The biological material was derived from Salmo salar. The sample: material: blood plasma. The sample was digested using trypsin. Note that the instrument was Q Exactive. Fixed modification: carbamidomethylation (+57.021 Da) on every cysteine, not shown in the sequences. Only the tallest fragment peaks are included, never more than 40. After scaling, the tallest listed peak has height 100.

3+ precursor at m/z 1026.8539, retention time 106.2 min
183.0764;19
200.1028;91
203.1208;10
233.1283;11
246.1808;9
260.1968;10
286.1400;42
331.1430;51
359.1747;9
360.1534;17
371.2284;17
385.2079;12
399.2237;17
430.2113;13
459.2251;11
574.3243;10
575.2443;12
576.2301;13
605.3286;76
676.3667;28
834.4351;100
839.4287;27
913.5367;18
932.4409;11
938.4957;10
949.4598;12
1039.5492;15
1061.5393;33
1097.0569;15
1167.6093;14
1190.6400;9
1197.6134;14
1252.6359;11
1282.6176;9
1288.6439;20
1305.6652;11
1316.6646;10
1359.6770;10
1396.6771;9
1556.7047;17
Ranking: {"AQMVQQSLAPYAEDLKDKLDPYAQDLK": "strong, 90%"}
Mods: none | Precursor error: +0.6 ppm | Share of listed intensity explained: 54% | Bonds covered: 12 of 26 | Precursor neutral mass: 3077.540 Da | Residues the ladder does not order: A1-Q2, Q5-L8, P10-A12, E13-K16, K18-L19, P21-Y22, A23-D25, L26-K27
Explained peaks: y7 834.44, b2 200.10, b3 331.14, y18 2+ 1061.54, b12 1288.64, b2-NH3 183.08, y19 2+ 1097.06, int PYAED 576.23, b4 430.21, int PYAQD 575.24, y8 949.46, y11 1305.67, y8-NH3 932.44, y22-NH3 2+ 1252.64, y23-NH3 2+ 1316.66, y2 260.20, y5 574.32, int QMV 359.17, y10 1190.64
Another precursor seems to contribute: GIDIVCNDGATVYAPFDVK, 2+, precursor 1027.50. Ions: y2 246.18, b3 286.14, b4 399.22, y5 605.33, y6 676.37, y7 839.43, y8 938.50, y9 1039.55, y11 1167.61, y13 1396.68, y14 1556.70